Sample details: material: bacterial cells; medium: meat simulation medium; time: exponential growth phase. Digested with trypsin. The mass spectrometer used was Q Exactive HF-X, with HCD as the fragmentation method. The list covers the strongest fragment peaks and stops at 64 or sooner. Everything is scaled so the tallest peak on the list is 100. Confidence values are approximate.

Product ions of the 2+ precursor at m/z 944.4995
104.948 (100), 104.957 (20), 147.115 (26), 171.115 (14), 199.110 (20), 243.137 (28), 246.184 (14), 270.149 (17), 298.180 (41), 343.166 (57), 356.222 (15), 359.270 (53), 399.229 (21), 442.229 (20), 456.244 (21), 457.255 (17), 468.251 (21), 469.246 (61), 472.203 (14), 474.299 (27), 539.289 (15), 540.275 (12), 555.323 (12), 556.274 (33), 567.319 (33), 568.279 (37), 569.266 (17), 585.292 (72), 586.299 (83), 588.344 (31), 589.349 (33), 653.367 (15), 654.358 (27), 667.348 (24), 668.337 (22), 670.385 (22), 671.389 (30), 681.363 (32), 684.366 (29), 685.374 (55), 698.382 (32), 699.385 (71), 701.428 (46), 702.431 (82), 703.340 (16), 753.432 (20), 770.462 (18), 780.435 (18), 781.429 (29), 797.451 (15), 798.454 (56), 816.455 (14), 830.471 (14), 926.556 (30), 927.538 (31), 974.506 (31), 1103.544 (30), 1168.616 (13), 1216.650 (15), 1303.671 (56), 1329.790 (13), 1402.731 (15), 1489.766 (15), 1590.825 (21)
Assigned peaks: 147.115 (y1); 171.115 (a2); 199.110 (b2); 298.180 (b3); 399.229 (b4); 468.251 (b5-18); 469.246 (y5); 556.274 (y6); 567.319 (b6-18); 654.358 (b7-18); 974.506 (y10); 1103.544 (y11); 1303.671 (y13); 1402.731 (y14); 1489.766 (y15); 1590.825 (y16)
Sequence: TPVTSVSIEGTLFSPAN[Ammonia-loss]GK - 70%; alternatively something else - 30%
Observed mass: 1886.984 Da